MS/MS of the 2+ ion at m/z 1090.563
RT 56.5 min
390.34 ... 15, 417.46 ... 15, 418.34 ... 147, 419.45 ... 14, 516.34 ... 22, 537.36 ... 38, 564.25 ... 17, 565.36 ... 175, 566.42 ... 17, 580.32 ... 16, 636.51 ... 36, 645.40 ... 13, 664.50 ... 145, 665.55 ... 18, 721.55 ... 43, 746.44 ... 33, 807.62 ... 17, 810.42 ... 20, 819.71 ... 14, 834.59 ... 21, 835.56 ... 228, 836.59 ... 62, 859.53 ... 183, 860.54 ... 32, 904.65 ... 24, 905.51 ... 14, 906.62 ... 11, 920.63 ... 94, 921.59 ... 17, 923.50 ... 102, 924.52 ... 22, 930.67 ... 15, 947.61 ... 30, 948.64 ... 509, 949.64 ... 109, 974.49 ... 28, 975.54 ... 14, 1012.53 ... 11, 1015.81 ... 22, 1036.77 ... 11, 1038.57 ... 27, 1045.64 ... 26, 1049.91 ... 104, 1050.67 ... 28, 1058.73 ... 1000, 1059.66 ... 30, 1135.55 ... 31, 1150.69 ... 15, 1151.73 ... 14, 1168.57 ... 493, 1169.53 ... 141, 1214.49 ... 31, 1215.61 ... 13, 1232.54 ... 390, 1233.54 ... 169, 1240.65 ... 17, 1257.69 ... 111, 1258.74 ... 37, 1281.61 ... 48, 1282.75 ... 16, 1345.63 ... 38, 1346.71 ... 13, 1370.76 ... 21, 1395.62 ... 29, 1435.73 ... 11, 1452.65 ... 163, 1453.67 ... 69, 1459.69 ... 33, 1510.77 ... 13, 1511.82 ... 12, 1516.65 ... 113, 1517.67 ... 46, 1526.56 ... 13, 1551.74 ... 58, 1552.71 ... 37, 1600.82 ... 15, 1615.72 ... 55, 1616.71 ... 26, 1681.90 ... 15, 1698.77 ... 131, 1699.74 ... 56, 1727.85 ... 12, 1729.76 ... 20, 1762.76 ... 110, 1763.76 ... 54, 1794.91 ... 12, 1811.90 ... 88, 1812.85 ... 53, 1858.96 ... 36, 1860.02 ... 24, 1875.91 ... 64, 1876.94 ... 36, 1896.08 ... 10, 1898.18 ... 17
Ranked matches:
- [iTRAQ8plex]-LFVGNLPPDITEEEM[Oxidation]R (secure, 99%)
Calculated mass: 2179.1138 Da; Matched intensity: 48%; Cleavages seen: 11 of 15; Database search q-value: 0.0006; From protein: Non-POU domain-containing octamer-binding protein (Nono, Q5FVM4); Measured neutral mass: 2179.111 Da; Residues the ladder does not order: T11-E14, M15-R16
Matched peaks:
418.34	b1+
419.45	b1+ M+1
537.36	a2+
565.36	b2+
566.42	b2+ M+1
636.51	a3+
664.50	b3+
665.55	b3+ M+1
721.55	b4+
810.42	y6+
835.56	b5+
836.59	b5+ M+1
920.63	a6+
923.50	y7+
924.52	y7+ M+1
948.64	b6+
949.64	b6+ M+1
1038.57	y8+
1045.64	b7+
1135.55	y9+
1214.49	y10-H2O+
1232.54	y10+
1233.54	y10+ M+1
1257.69	b9+
1258.74	b9+ M+1
1345.63	y11+
1346.71	y11+ M+1
1370.76	b10+
1459.69	y12+
1516.65	y13+
1517.67	y13+ M+1
1615.72	y14+
1616.71	y14+ M+1
1762.76	y15+
1763.76	y15+ M+1
1858.96	b14+
1860.02	b14+ M+1

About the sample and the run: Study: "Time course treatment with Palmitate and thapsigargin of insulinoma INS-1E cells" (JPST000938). The sample comes from Rattus rattus. Conditions of this sample: material: INS-1E insulinoma cells; strain: INS-1E. Enzyme used for proteolysis: trypsin. Setup: LTQ Orbitrap Velos, CID. Fragments were measured at unit resolution, so match them within 0.5 m/z.